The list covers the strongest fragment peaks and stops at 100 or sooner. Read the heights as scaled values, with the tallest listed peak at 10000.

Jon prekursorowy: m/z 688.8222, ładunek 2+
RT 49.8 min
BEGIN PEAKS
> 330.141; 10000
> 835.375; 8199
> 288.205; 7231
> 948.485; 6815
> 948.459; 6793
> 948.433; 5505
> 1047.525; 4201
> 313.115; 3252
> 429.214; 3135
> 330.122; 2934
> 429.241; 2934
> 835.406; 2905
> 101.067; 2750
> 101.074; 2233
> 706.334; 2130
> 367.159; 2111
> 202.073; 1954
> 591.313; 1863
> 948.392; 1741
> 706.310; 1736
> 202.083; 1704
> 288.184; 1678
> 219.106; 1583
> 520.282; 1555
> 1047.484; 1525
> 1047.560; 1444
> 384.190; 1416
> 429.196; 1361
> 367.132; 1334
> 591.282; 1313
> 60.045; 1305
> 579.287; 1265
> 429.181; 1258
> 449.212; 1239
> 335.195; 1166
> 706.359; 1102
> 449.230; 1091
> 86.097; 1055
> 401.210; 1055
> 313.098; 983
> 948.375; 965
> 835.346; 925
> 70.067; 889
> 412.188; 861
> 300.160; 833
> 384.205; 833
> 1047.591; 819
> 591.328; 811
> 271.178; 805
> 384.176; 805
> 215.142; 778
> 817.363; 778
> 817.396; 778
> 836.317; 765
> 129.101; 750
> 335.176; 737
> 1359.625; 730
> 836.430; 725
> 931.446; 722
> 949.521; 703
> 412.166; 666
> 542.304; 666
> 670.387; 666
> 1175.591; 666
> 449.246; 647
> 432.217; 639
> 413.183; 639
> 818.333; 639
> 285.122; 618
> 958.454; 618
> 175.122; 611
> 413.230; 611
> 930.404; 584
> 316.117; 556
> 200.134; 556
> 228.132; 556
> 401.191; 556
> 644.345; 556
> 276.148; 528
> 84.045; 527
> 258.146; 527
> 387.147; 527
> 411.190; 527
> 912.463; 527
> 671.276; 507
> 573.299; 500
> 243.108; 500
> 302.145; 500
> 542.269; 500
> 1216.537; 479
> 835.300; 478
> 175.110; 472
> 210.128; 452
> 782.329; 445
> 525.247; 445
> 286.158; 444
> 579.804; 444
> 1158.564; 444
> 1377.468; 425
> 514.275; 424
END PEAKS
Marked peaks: y3 at 335.195, y4 at 449.230, y5 at 520.282, y6 at 591.313, y7 at 706.334, y8 at 835.375, y9 at 948.459, y10 at 1047.525, y11 at 1175.591, b2 at 202.083, b3 at 330.141, b4 at 429.214, b5 at 542.304, y1-H2O at 129.101, y4-NH3 at 432.217, y6-H2O at 573.299, y8-H2O at 817.363, y8-NH3 at 818.333, y9-NH3 at 931.446, y11-NH3 at 1158.564, y11-H2O^2 at 579.287, y11-NH3^2 at 579.804, b3-NH3 at 313.115, b4-H2O at 411.190, b4-NH3 at 412.188, b5-NH3 at 525.247, a1 at 60.045, a3 at 302.145, a4 at 401.210, internal EDA at 316.117, internal EDAA at 387.147, internal IEDA at 429.196, imm(E-H2O) at 84.045, imm(L/I) at 86.097
Suggested sequence: SNQVIEDAANSTK
Match confidence: very strong
Modifications: none; Molecular formula: C55H93N17O24; Theoretical neutral mass: 1375.6579 Da; Intensity explained: 42%; Bonds covered: 9 of 12; Protein: DivIVA family protein (Lreu_0597, A5VJ40); Organism: Limosilactobacillus reuteri

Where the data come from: Recorded for this sample: organism: Lactobacillus reuteri; strain: ATCC 23272; material: cell pellet; time: 60 h growth; medium: MRS broth, anaerobic. enzyme=trypsin. The spectra were recorded on TripleTOF 5600.